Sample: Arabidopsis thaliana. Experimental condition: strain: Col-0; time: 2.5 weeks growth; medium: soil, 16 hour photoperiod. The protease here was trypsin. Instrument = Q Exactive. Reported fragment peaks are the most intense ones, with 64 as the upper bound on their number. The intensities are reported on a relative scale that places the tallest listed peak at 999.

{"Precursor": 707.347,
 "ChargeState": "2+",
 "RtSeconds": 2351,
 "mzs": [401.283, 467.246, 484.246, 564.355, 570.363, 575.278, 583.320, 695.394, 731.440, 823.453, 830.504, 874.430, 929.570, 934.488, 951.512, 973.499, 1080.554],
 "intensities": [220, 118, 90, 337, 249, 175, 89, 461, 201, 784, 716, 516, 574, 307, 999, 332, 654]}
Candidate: ADFEQQMYILR
Conf.: confident
Calculated monoisotopic mass: 1412.6758 Da; Bond coverage: 5 of 10; Neutral mass: 1412.679 Da; Order not shown by the fragments: A1-F3, Y8-R11
What each peak is: y4 (564.355) | y5 (695.394) | y6 (823.453) | y7-NH3 (934.488) | y7 (951.512) | y8 (1080.554)